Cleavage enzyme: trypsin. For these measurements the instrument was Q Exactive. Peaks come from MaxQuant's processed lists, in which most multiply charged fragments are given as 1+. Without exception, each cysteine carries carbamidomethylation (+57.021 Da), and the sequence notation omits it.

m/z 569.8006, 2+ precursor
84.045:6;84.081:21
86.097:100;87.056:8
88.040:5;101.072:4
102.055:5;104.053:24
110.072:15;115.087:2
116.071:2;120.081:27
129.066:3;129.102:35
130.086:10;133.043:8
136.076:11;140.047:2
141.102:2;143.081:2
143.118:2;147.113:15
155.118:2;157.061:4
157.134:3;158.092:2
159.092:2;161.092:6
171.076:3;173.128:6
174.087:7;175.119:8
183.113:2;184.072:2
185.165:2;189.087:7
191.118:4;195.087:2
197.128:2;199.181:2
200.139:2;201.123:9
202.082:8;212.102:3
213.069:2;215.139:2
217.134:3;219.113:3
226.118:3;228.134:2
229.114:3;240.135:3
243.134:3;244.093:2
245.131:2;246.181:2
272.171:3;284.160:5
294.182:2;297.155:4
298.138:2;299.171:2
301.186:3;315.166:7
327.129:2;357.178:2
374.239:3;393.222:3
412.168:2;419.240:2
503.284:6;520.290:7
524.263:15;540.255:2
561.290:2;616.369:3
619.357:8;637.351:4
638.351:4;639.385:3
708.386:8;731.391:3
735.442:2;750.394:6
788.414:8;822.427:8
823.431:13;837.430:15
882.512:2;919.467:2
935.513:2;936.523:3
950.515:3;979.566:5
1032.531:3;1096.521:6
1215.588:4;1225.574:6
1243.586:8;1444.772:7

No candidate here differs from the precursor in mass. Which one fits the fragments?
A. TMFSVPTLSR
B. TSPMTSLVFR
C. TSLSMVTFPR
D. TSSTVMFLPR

Option: C; peptide: TSLSMVTFPR.

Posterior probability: 99%
Explained peaks: 175.12 y1, 272.17 y2, 419.24 y3, 520.29 y4, 619.36 y5, 750.39 y6, 837.43 y7, 950.52 y8, 189.09 b2, 158.09 y1-NH3, 171.08 b2-H2O, 284.16 b3-H2O, 161.09 a2, 561.29 p-NH3++, 86.10 L/I immonium, 104.05 M immonium, 120.08 F immonium